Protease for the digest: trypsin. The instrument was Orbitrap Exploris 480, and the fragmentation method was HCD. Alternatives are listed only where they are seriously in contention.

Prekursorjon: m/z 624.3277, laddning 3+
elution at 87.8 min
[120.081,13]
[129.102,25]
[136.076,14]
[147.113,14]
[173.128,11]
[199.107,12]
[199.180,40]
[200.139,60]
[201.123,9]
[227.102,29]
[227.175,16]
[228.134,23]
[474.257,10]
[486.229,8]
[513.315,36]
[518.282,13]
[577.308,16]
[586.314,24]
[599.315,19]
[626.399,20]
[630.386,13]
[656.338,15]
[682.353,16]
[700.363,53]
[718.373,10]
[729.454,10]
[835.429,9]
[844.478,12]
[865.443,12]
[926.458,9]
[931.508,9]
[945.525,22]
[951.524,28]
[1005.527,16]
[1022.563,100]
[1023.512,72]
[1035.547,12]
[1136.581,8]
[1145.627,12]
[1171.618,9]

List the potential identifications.
N[Deamidated]RVDLTPETDVDAILAK [highly likely, 95%]

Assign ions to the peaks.
y2-H2O 200.139; b6 700.363; y1-H2O 129.102; y11++ 586.314; y9 945.525; b5 599.315; y11-H2O++ 577.308; b6-H2O 682.353; y1 147.113; y6 630.386; y8 844.478; y7 729.454; b8 926.458; y2-NH3 201.123; y11 1171.618; b4 486.229

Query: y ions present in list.
y1, y6, y7, y8, y9 and y11.

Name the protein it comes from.
Phosphoglucosamine mutase (HMPREF2531_05034, A0A139KPM8, Bacteroides intestinalis), residues 382 to 398; it is shared, with other genes numbering 1.